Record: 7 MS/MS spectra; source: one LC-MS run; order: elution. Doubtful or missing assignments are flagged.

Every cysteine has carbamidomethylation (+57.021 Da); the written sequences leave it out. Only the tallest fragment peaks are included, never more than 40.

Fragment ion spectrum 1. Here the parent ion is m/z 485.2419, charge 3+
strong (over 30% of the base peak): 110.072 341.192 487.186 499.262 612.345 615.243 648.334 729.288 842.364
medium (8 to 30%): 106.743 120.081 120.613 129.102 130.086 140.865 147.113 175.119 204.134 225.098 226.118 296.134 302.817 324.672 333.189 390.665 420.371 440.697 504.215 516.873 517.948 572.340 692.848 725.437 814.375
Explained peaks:
* 110.072 = imm. H
* 129.102 = y1-H2O
* 130.086 = y1-NH3
* 147.113 = y1
* 204.134 = y2
* 296.134 = int. SAH
* 341.192 = y3
* 487.186 = b4
* 499.262 = y5
* 612.345 = y6
* 615.243 = b5
* 725.437 = y7
* 729.288 = b6
* 814.375 = a7
* 842.364 = b7
Rank 1: M[+15.9949]LED[-18.0106]QNLISAHGK (70%); or M[+15.9949]LE[-18.0106]DQNLISAHGK (20%)

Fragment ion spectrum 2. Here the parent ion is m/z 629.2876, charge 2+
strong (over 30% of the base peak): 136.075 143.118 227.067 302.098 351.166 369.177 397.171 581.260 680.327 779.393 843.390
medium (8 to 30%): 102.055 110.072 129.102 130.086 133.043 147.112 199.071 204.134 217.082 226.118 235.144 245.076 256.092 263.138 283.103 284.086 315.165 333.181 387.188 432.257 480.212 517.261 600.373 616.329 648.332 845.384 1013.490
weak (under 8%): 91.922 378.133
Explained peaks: no assignments
Rank 1: no reliable match

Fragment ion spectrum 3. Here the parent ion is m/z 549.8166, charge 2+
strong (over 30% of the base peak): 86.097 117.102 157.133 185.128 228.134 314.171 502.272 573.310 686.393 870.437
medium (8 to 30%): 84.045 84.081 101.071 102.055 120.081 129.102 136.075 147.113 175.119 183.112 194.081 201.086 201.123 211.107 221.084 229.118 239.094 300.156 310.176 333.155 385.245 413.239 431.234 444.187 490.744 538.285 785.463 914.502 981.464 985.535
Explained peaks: no assignments
Rank 1: no confident match

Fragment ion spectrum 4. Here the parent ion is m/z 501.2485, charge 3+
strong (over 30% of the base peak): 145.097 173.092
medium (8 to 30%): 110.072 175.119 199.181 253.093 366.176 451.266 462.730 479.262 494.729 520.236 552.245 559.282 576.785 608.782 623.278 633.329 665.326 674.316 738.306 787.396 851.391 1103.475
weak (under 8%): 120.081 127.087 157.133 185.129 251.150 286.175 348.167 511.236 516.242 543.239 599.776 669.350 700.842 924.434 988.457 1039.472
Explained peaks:
* 110.072 = imm. H
* 145.097 = a2
* 157.133 = int. AL-CO
* 173.092 = b2
* 175.119 = y1
* 185.129 = int. AL
* 251.150 = int. HL
* 286.175 = b3
* 348.167 = int. VT[+27.9949]H-H2O
* 366.176 = int. VT[+27.9949]H
* 462.730 = y8-CH4SO^2
* 479.262 = int. LVT[+27.9949]H
* 494.729 = y8^2
* 559.282 = y5-CH4SO
* 576.785 = y10-CH4SO^2
* 599.776 = y10-H2O^2
* 608.782 = y10^2
* 623.278 = y5
* 633.329 = b6-H2O
* 665.326 = y11^2
* 700.842 = y12^2
* 738.306 = y6
* 787.396 = y7-CH4SO
* 851.391 = y7
* 988.457 = y8
Rank 1: TALVT[+27.9949]HLDTM[+15.9949]AER (90%)
Monoisotopic mass: 1500.7242 Da

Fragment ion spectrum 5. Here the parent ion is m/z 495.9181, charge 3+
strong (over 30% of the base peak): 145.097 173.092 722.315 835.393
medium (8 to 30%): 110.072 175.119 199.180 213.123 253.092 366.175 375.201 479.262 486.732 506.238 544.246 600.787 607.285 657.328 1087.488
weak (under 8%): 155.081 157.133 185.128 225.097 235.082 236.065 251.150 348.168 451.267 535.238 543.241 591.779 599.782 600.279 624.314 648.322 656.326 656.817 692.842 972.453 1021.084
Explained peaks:
* 110.072 = imm. H
* 145.097 = a2
* 155.081 = b2-H2O
* 157.133 = int. AL-CO
* 173.092 = b2
* 175.119 = y1
* 185.128 = int. AL
* 251.150 = int. HL
* 348.168 = int. VT[+27.9949]H-H2O
* 366.175 = int. VT[+27.9949]H
* 375.201 = y3
* 479.262 = int. LVT[+27.9949]H
* 486.732 = y8^2
* 506.238 = y4
* 591.779 = y10-H2O^2
* 600.787 = y10^2
* 607.285 = y5
* 648.322 = y11-H2O^2
* 657.328 = y11^2
* 692.842 = y12^2
* 722.315 = y6
* 835.393 = y7
* 972.453 = y8
Rank 1: TALVT[+27.9949]HLDTMAER (90%)
Monoisotopic mass: 1484.7293 Da

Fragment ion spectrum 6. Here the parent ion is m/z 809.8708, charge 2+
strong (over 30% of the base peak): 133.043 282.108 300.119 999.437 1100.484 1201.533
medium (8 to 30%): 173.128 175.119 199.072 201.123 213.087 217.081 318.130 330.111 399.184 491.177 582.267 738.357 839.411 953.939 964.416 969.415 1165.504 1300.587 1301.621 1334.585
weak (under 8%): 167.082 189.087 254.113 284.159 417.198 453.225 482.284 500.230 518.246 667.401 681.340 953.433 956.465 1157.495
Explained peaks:
* 133.043 = imm. C(cam)
* 175.119 = y1
* 213.087 = b2-H2O
* 453.225 = y3
* 500.230 = y8^2
* 518.246 = b10^2
* 582.267 = y4
* 681.340 = y5
* 738.357 = y6
* 839.411 = y7
* 999.437 = y8
* 1100.484 = y9
Rank 1: ETAKSTCTGVEMFR at M+2 (90%)
Monoisotopic mass: 1615.7334 Da

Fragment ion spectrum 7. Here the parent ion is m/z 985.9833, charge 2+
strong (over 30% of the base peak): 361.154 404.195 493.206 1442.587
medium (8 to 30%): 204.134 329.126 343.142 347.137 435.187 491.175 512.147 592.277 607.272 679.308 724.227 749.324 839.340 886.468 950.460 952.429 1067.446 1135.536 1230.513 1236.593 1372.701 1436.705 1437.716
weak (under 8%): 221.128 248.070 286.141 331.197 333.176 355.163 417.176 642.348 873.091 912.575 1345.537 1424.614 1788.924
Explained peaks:
* 221.128 = a2
* 417.176 = b4-H2O
* 435.187 = b4
* 607.272 = y5
* 886.468 = y8-CH4SO
* 950.460 = y8
* 1135.536 = y10
* 1236.593 = y11
* 1372.701 = y13-CH4SO
* 1436.705 = y13
* 1437.716 = y13 13C
Rank 1: FTGEVSLTGQPFVM[+15.9949]DPTK at M+1 (90%)
Monoisotopic mass: 1968.9503 Da

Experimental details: Digestion enzyme: trypsin. The peptide ions were fragmented by HCD; the mass spectrometer was Q Exactive.